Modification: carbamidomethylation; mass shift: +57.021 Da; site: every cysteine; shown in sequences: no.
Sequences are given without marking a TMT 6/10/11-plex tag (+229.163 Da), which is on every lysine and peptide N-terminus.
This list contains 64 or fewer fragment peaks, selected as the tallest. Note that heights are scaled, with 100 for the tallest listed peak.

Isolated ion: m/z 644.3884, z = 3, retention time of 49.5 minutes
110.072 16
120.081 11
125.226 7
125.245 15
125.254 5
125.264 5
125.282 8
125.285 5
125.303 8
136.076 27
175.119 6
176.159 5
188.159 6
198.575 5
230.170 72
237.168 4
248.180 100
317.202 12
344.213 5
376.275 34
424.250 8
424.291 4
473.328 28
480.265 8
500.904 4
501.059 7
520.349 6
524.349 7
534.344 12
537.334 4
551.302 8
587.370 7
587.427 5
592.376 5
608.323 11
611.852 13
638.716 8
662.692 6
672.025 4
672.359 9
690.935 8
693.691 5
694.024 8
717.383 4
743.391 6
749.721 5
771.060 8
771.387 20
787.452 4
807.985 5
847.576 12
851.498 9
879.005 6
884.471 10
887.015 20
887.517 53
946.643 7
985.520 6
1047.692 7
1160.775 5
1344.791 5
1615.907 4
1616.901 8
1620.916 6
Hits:
* SYAGYLTVNKK	0.99
Mods: only the fixed ones | Chemical formula: C81[13C]12H150N17[15N]3O23 | Calculated mass: 1930.1496 Da | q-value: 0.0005 | Taxon: Gadus morhua | Precursor neutral mass: 1930.143 Da | Residues the ladder does not order: N9-K10
Matched peaks: intact tag at 230.170, y1 at 376.275, Imm-Y at 136.076, b5 at 771.387, y3 at 847.576, b1 at 317.202, b4 at 608.323, b6 at 884.471, b2 at 480.265, y8++ at 690.935, b3 at 551.302, p-NH3+++ at 638.716, y5++ at 524.349, y5 at 1047.692, y4 at 946.643, b7 at 985.520, a5 at 743.391, y10++ at 807.985, y6 at 1160.775, y3++ at 424.291

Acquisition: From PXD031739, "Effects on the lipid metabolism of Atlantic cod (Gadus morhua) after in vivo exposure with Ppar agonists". Taxon: Gadus morhua. Conditions of this sample: material: liver. The peptides result from digestion with trypsin. Tandem mass spectra were obtained on Q Exactive by means of HCD fragmentation.